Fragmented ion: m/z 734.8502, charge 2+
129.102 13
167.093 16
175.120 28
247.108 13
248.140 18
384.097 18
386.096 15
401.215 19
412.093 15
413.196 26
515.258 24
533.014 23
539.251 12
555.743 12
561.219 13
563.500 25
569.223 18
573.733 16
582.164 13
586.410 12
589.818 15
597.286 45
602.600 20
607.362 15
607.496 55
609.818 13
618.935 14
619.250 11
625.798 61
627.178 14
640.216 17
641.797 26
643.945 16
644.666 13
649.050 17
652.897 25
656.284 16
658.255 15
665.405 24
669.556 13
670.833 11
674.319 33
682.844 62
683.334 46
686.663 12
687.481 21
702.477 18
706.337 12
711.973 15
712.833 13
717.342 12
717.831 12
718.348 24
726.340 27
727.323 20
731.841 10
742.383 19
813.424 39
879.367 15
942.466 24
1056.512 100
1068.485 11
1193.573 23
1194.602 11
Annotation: 175.120 (y1 +R), 401.215 (y3 +PE), 515.258 (y4 +N), 742.383 (y6 +QV), 813.424 (y7 +A), 942.466 (y8 +E), 1056.512 (y9 +N), 1193.573 (y10 +H), 597.286 (y10++), 670.833 (y11++ +F), 413.196 (b3 +[+57.0215]-AFH), 656.284 (b5 +NE), 727.323 (b6 +A), 1068.485 (b9 +QVN), 248.140 (a2), 726.340 (prec-NH3++)
Likeliest peptide: [+57.0215]-AFHNEAQVNPER 75%; or AFH[+57.0215]NEAQVNPER 5%
Same sequence; the site is what is uncertain.

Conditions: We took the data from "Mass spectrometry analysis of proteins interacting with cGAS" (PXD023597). Derived from Homo sapiens. The sample: strain: HEK293A; material: cell lysate immunoprecipitate; extract: S-protein agarose pull-down, SDS-PAGE gel slices, trypsin digest. Proteins were proteolysed with trypsin. Fragmentation by HCD; spectra measured on LTQ Orbitrap Elite.